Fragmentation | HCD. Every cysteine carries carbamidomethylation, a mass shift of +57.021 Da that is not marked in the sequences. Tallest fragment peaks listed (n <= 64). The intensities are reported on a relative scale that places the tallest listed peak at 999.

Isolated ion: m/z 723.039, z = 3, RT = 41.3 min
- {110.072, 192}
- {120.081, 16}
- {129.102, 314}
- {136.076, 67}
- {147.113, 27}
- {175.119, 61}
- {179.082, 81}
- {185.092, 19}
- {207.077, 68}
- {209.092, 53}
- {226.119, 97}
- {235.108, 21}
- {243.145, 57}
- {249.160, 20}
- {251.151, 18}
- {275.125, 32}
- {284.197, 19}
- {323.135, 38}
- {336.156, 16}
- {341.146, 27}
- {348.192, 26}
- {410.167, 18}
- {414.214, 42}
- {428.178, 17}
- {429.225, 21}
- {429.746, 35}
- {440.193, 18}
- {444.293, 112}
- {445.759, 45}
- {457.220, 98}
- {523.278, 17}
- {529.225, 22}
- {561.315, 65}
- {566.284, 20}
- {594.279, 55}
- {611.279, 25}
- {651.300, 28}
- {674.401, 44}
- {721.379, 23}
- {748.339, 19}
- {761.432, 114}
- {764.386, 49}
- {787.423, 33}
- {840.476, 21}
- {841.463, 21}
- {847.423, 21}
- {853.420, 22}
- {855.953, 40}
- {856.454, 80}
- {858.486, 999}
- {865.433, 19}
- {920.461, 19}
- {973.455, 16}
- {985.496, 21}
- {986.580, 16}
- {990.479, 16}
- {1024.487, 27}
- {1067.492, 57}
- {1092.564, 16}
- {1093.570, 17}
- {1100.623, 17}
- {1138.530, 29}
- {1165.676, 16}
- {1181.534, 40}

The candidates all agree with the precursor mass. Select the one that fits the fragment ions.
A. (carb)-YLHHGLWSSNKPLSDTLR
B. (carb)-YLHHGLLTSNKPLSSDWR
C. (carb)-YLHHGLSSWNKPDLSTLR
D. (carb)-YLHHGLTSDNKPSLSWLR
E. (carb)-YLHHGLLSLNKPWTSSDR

Final answer: D, (carb)-YLHHGLTSDNKPSLSWLR.

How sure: very high
Peak labels: 858.49 y7; 110.07 immonium H; 761.43 y6; 457.22 b3; 179.08 a1; 856.45 y15++ M+1; 207.08 b1; 136.08 immonium Y; 561.32 y4; 175.12 y1; 243.15 internal NK; 1067.49 b9; 594.28 b4; 764.39 b6; 674.40 y5; 855.95 y15++; 1181.53 b10; 429.75 y7++; 787.42 y14++; 275.13 internal HH; 651.30 b5; 429.23 a3; 840.48 y7-H2O; 847.42 b15++; 841.46 y7-NH3; 566.28 a4; 185.09 internal PS; 865.43 b7; 251.15 internal LH; 1100.62 y9; 986.58 y8